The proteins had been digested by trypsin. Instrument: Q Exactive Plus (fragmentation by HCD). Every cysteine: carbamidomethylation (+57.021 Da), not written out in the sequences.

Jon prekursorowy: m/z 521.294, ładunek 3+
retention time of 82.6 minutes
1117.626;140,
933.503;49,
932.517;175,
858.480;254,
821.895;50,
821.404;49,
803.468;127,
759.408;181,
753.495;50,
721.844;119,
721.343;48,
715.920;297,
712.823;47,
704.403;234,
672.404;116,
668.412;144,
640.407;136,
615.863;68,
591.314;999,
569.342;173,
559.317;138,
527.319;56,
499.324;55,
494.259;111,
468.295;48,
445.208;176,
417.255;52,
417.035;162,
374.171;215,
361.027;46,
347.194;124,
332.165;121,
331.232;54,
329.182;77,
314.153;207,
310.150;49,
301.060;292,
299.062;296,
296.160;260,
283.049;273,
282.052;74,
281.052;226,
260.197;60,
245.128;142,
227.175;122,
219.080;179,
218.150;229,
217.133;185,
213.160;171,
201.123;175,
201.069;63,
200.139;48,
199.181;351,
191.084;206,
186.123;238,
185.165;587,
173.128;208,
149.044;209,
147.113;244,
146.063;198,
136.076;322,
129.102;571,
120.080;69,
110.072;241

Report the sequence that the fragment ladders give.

Precursor m/z 521.294 at 3+ works out to 1560.860 Da neutral mass.

Stepping through the y ions from the C-terminus, beginning from water plus a proton (19.018):
y1 147.113: +128.095 = K
y2 218.150: +71.037 = A
y3 347.194: +129.044 = E
y4 494.259: +147.065 = F
y5 591.314: +97.055 = P
y6 704.403: +113.089 = L/I
y7 803.468: +99.065 = V
y8 932.517: +129.049 = E
y10 1117.626: +185.109 = a gap that fits G + K (order open)
Difference between MH+ and the last y ion: 444.24 = an unread stretch

From the N-terminus, the b series, with one proton (1.007) as its origin:
b2 219.080: +218.073 = a gap that fits A + M(+15.99), or M + S (order open)
b3 332.165: +113.085 = L/I
b 759.408: +427.243 = an unread stretch
b 858.480: +99.072 = V

Given the precursor mass, the b ion at 332.165 and the y ion at 1117.626 break bonds that are 113.08 apart: L/I

Together the steps give <gap 218.073>LL<gap 185.109>EVLPFEAK, with each open stretch written as its mass. Any L could be I.

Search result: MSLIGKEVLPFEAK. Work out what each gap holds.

MS weighs 218.073, for the gap of 218.073.
GK weighs 185.116, for the gap of 185.109.
Its calculated mass is 1560.859 Da, and the precursor gives 1560.860.

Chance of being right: 0.99
Fragment assignments: 147.113 is y1+; 218.150 is y2+; 347.194 is y3+; 494.259 is y4+; 591.314 is y5+; 296.160 is y5++; 704.403 is y6+; 803.468 is y7+; 932.517 is y8+; 1117.626 is y10+; 559.317 is y10++; 615.863 is y11++; 672.404 is y12++; 715.920 is y13++; 219.080 is b2+; 332.165 is b3+; 759.408 is b7+; 858.480 is b8+; 129.102 is y1-H2O+; 200.139 is y2-H2O+; 201.123 is y2-NH3+; 329.182 is y3-H2O+; 201.069 is b2-H2O+; 314.153 is b3-H2O+; 191.084 is a2+; 185.165 is internal VL-CO; 186.123 is internal GK; 199.181 is internal LI-CO; 213.160 is internal VL; 217.133 is internal PF-CO; 227.175 is internal LI; 245.128 is internal PF; 374.171 is internal PFE; 445.208 is internal PFEA; 120.080 is imm. F